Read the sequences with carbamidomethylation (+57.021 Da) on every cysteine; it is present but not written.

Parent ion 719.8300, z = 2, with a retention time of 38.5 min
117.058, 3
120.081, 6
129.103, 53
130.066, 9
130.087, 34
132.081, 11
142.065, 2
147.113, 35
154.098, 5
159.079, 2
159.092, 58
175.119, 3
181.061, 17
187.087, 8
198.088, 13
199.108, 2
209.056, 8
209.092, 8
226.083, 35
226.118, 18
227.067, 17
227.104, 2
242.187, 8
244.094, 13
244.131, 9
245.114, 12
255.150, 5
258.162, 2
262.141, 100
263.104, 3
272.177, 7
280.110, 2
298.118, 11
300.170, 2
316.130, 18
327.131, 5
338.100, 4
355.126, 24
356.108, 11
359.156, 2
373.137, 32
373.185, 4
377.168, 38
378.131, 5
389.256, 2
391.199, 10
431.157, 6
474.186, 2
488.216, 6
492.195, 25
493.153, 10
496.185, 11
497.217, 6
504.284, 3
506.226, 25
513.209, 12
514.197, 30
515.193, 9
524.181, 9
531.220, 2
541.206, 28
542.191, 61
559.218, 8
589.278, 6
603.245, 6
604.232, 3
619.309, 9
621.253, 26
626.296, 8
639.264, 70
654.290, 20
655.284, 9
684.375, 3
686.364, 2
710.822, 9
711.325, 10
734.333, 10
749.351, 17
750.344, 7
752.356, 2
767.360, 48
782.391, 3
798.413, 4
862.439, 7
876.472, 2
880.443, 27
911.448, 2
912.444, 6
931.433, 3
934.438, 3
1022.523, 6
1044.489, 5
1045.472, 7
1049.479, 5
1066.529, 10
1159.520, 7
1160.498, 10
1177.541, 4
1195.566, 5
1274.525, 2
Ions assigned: 120.081 F immonium | 129.103 y(1)-18 | 130.087 y(1)-17 | 147.113 y(1) | 159.092 W immonium | 226.083 b(2)-18 | 227.067 b(2)-17 | 242.187 internal-IK | 244.094 b(2) | 244.131 y(2)-18 | 245.114 y(2)-17 | 262.141 y(2) | 263.104 internal-FD | 272.177 internal-WI-28 | 298.118 internal-EW-18 | 300.170 internal-WI | 316.130 internal-EW | 355.126 b(3)-18 | 356.108 b(3)-17 | 359.156 y(3)-18 | 373.137 b(3) | 377.168 y(3) | 378.131 internal-FDD | 389.256 internal-IKF | 391.199 internal-KFD | 431.157 internal-DEW | 474.186 y(4)-18 | 492.195 y(4) | 504.284 internal-IKFD | 506.226 internal-KFDD | 531.220 a(4) | 541.206 b(4)-18 | 542.191 b(4)-17 | 559.218 b(4) | 589.278 y(9)-18^2 | 621.253 y(5)-18 | 639.264 y(5) | 654.290 b(5)-18 | 710.822 precursor-18^2 | 711.325 precursor-18^2 isotope | 749.351 y(6)-18 | 767.360 y(6) | 782.391 b(6)-18 | 862.439 y(7)-18 | 880.443 y(7) | 1044.489 b(8)-18 | 1045.472 b(8)-17 | 1066.529 y(8) | 1159.520 b(9)-18 | 1160.498 b(9)-17 | 1195.566 y(9)
Ranking:
1) QDEWIKFDDDK 0.99
PTMs: none | Formula: C64H91N15O23 | Calculated monoisotopic mass: 1437.6412 Da | Explained intensity: 75% | Taxon: Homo sapiens

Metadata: The sample was sourced from Homo sapiens. Proteins were proteolysed with trypsin. Frag. method: HCD.